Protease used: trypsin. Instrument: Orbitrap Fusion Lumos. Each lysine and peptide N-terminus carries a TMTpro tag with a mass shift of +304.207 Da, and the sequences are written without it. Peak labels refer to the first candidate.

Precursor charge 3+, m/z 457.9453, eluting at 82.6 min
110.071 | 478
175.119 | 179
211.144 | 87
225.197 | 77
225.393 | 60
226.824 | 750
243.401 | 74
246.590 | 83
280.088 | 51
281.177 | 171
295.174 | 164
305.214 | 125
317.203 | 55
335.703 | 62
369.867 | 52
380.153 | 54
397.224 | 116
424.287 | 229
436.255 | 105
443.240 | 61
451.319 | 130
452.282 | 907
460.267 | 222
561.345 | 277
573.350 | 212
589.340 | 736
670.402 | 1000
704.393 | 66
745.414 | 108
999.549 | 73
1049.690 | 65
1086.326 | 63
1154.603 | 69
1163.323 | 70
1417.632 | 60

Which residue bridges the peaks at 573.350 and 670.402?
The gap amounts to 97.052; the matching residue is proline (P) at residue mass 97.053.

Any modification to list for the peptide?
Modifications to report: none.

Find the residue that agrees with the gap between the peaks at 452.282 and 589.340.
A difference of 137.058 is observed; it matches histidine (H), residue mass 137.059.

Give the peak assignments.
175.119 y_1; 460.267 y_3; 573.350 y_4; 670.402 y_5; 335.703 y_5(2+); 452.282 b_1; 589.340 b_2; 295.174 b_2(2+); 443.240 y_3-NH3; 424.287 a_1; 561.345 a_2; 211.144 IP internal; 397.224 PLW internal; 110.071 immonium H; 305.214 whole tag

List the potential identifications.
FHIPLWVR, 99%

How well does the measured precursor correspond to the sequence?
The theoretical value, m/z 457.9455, yields a relative error of -0.5 ppm.

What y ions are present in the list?
y1, y3, y4 and y5.

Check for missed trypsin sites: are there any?
None present.